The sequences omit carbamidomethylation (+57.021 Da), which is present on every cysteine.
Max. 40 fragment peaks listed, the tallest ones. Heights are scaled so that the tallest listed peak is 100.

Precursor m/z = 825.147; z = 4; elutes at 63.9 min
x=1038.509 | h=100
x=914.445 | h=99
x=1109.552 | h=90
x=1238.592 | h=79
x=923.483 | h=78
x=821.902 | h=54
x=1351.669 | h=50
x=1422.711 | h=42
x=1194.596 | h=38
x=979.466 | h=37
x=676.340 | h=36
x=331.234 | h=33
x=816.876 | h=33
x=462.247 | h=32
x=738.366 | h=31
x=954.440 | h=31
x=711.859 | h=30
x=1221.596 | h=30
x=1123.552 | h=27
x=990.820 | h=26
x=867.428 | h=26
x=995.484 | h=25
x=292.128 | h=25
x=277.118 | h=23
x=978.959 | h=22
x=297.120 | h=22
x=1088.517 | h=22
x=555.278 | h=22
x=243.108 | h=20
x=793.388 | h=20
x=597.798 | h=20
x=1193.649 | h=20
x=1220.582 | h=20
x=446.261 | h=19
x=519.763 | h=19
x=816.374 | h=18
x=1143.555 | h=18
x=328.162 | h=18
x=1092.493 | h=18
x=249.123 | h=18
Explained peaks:
331.234 → y3+ +AIK
446.261 → y4+ +D
738.366 → y6+ +YE
1038.509 → y9+ +DGK
519.763 → y9++
1109.552 → y10+ +A
555.278 → y10++
1238.592 → y11+ +E
1351.669 → y12+ +L
676.340 → y12++
1422.711 → y13+ +A
711.859 → y13++
793.388 → y14++ +Y
821.902 → y15++ +G
914.445 → y17++ +GQ
978.959 → y18++ +E
990.820 → y27+++
328.162 → b4+
923.483 → b9+
1123.552 → b11+ +AE
1194.596 → b12+ +A
597.798 → b12++
1220.582 → y11-H2O+
243.108 → int. QN
249.123 → int. FE-CO
277.118 → int. FE
292.128 → int. GYA
979.466 → y18++ 13C
Peptide candidates:
  GAAQNDPLRAEAFEGQGYALEADGKYEDAIK (0.99)
Mods: none
Formula: C143H217N39O51
Monoisotopic mass: 3296.5586 Da
Share of listed intensity explained: 79%
Bonds covered: 16 of 30
Protein match: Uncharacterized protein (MXAN_3767, Q1D5X4)
Position in protein: 154-184
Taxon: Myxococcus xanthus
Precursor neutral mass: 3296.559 Da

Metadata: Taxonomy: Myxococcus xanthus DK 1622. Sample details: strain: DK1622 derivative. Digestion of the proteins employed trypsin. The measurements were made on Q Exactive.